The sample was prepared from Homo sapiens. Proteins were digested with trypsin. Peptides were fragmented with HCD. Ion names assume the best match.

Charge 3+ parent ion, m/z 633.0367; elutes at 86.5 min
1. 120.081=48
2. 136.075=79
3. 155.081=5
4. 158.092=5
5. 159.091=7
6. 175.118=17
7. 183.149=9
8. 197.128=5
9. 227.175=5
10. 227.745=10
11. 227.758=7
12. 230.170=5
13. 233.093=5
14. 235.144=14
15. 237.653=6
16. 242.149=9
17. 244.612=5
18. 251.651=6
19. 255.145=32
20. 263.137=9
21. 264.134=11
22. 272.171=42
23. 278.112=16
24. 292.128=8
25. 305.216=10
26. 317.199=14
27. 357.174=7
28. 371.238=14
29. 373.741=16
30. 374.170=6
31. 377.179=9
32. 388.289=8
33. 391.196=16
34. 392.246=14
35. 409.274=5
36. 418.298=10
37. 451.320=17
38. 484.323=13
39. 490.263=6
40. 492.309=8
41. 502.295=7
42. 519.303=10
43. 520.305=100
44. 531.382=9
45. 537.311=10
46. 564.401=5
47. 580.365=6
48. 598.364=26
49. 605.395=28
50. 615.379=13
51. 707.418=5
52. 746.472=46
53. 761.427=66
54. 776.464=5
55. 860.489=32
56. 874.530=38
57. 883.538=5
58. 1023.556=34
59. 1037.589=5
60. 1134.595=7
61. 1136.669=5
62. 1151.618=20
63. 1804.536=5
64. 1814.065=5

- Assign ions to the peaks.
  y1 175.118
y2 272.171
y3 371.238
y4 484.323
y5 598.364
y6 761.427
y7 860.489
y8 1023.556
y9 1151.618
b1 392.246
b2 520.305
b4 746.472
b5 874.530
b6 1037.589
b7 1136.669
y1-NH3 158.092
y2-NH3 255.145
y9-NH3 1134.595
b2-H2O 502.295
b3-H2O 615.379
a2 492.309
a3 605.395
internal-VP 197.128
internal-LL 227.175
internal-YV-CO 235.144
internal-QL 242.149
internal-YV 263.137
internal-QY-CO 264.134
internal-YN 278.112
internal-QY 292.128
internal-VYN 377.179
internal-QYV 391.196
internal-VYNL 490.263
Y immonium 136.075
cleaved tag 305.216

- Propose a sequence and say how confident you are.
  (+304.21)-SQLLQYVYNLVPR
Conf.: confident

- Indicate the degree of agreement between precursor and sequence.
  We calculate m/z 633.0337, so the error is +4.7 ppm.